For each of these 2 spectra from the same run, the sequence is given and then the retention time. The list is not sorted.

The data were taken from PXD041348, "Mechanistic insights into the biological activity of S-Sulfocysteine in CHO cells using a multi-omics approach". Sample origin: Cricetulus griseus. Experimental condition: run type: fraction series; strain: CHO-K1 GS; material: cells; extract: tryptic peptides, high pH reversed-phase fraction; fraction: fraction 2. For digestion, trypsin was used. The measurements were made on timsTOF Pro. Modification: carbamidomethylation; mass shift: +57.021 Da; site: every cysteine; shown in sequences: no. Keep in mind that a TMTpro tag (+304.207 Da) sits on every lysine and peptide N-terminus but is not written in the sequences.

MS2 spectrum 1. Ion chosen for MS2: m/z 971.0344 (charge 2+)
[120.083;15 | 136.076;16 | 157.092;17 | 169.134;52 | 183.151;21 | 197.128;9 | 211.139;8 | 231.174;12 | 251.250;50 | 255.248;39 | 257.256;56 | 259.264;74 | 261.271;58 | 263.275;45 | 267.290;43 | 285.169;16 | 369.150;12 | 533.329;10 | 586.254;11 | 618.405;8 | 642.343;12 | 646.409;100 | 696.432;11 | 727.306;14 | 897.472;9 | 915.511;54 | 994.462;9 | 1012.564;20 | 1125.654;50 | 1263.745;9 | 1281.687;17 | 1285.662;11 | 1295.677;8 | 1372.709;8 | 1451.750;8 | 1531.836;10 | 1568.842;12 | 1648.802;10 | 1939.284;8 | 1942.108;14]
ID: DLLPGDPICSPVAAVL (prob. 99%)
Fragment assignments:
646.409 → b3
915.511 → b6
1125.654 → b8
1012.564 → b7
231.174 → y2
1568.842 → b12
1285.662 → b9
533.329 → b2
618.405 → a3
1451.750 → b11-H2O
1372.709 → b10
1295.677 → y13
RT (min): 171.1

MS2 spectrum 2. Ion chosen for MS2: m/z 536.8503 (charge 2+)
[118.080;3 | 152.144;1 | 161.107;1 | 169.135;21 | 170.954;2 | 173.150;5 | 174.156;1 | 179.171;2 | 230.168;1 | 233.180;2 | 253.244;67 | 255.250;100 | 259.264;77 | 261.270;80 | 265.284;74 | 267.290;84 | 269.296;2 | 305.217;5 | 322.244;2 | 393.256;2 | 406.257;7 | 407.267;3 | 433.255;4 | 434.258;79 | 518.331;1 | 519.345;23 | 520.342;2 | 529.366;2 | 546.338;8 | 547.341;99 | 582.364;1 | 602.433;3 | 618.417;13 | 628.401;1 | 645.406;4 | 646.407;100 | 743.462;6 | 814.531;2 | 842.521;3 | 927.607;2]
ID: EIVPVLV (prob. 90%)
Fragment assignments:
646.407 → b3
547.341 → b2
434.258 → b1
519.345 → a2
618.417 → a3
406.257 → a1
743.462 → b4
305.217 → whole tag
842.521 → b5
814.531 → a5
628.401 → b3-H2O
RT (min): 151.1